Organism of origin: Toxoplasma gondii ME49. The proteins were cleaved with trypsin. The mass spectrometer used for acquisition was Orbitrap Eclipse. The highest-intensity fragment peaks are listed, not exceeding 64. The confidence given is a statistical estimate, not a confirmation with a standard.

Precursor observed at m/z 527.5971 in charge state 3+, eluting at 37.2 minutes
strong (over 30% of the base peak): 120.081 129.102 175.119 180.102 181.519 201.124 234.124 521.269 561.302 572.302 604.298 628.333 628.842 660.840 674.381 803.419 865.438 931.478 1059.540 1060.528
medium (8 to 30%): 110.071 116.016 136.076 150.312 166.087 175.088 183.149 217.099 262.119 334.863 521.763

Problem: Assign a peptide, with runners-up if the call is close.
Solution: {"NFLM[Oxidation]QQEIEKER": "firm"}

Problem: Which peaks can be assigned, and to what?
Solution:
y1 175.119
y4 561.302
y5 674.381
y6 803.419
y7 931.478
y8 1059.540
b2 262.119
y8-18^2 521.269
y8-17^2 521.763
a2 234.124
F immonium 120.081

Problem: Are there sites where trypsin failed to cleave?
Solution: Yes: after K10 (1 in all).

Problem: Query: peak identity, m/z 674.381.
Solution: m/z 674.381 is labelled y5, which refers to the last 5 residues (IEKER), charge 1+.

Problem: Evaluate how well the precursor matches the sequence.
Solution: Calc. m/z 527.5961, error +1.9 ppm.